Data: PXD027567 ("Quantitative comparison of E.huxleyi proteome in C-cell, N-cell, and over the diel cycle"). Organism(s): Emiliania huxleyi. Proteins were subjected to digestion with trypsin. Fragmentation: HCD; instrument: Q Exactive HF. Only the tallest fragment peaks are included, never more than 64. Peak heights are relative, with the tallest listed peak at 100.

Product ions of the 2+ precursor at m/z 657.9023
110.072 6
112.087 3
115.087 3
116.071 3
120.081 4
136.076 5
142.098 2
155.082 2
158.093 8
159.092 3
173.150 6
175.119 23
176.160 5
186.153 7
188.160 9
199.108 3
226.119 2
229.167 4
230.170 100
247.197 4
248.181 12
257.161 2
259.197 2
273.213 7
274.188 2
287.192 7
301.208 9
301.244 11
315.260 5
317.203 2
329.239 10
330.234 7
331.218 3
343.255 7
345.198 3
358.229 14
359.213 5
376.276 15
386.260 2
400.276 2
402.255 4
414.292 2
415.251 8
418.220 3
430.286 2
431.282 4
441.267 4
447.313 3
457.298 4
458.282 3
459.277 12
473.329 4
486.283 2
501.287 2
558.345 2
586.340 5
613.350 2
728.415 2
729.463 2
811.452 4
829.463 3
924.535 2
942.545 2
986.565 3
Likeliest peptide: (tmt)-VQEAATLVVR
Conf.: 0.99
PTMs: a TMT 6/10/11-plex tag on the N-terminus
Molecular formula: C55[13C]4H104N15[15N]O17
Monoisotopic mass: 1313.7870 Da
Bonds covered: 8 of 9
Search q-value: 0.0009
Precursor neutral mass: 1313.790 Da
Residues the ladder does not order: none
Explained peaks:
  230.17 intact tag
  175.12 y1+
  301.24 a1+
  329.24 b1+
  158.09 y1-NH3+
  586.34 b3+
  457.30 b2+
  811.45 b6-H2O+
  829.46 b6+
  112.09 R-NH3 immonium
  986.57 y9+
  924.54 b7-H2O+
  558.35 a3+
  729.46 y7+
  257.16 y2-NH3+
  728.42 b5+
  274.19 y2+
  942.55 b7+